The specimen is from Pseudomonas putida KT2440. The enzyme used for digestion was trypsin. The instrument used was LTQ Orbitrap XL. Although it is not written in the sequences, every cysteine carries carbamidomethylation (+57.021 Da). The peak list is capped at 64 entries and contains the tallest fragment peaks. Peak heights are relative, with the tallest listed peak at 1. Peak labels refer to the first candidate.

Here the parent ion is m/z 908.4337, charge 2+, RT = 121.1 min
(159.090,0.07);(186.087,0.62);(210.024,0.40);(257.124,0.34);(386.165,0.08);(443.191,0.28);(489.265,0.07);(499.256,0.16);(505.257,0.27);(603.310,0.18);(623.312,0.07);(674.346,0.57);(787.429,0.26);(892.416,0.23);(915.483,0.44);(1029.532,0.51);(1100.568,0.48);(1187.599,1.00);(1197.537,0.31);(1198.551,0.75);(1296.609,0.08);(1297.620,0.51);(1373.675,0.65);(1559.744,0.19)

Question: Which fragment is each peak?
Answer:
| m/z | ion |
|---|---|
| 489.265 | y5 |
| 603.310 | y6 +N |
| 674.346 | y7 +A |
| 787.429 | y8 +I |
| 915.483 | y10 +GA |
| 1029.532 | y11 +N |
| 1100.568 | y12 +A |
| 1187.599 | y13 +S |
| 1373.675 | y14 +W |
| 1559.744 | y16 +GE |
| 186.087 | b2 +NA |
| 257.124 | b3 +A |
| 443.191 | b5 +GE |
| 159.090 | immonium W |

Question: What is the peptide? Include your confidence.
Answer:
1. NAAGEWSANGAIANADGVK (0.99)

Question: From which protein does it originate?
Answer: Flagellar hook protein FlgE (flgE, Q88ER5), residues 280 to 298.

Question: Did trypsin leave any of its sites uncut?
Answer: It has none.

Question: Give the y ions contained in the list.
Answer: y5, y6, y7, y8, y10, y11, y12, y13, y14 and y16.

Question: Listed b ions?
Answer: b2, b3 and b5.